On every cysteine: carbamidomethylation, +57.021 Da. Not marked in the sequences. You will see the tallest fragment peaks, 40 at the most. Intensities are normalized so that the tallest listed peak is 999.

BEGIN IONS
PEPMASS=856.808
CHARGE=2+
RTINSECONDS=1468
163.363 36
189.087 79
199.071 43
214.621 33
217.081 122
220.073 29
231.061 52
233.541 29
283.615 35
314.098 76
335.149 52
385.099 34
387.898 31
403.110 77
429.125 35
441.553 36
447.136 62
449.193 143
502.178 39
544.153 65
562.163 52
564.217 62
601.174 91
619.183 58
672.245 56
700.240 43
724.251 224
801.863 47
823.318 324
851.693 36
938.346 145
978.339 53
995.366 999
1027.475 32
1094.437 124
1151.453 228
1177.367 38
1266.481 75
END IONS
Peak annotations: y8 995.366; y6 823.318; y10 1151.453; y5 724.251; y7 938.346; y3 449.193; y9 1094.437; b2 217.081; b6-H2O 601.174; a2 189.087; internal DDDG 403.110; b3-H2O 314.098; y11 1266.481; b5-H2O 544.153; y4 564.217; b4 447.136; b6 619.183; y8-NH3 978.339; b5 562.163; internal DD 231.061; y2 335.149; b7-H2O 700.240; b2-H2O 199.071; b4-H2O 429.125
Candidate sequences:
* DTDDDGVGDVCDNCR: very high
Formula: C62H97N21O32S2 | Calculated mass: 1711.6050 Da | Bond coverage: 11 of 14 | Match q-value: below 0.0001 | Protein's organism: Flavobacterium johnsoniae | Measured neutral mass: 1711.601 Da

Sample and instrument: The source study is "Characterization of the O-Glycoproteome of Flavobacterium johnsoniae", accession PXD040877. Taxonomy: Flavobacterium johnsoniae UW101. Sample conditions: strain: UW101; extract: SDS-PAGE gel bands, trypsin digest. Cleavage enzyme: trypsin. The instrument used was Orbitrap Fusion Lumos.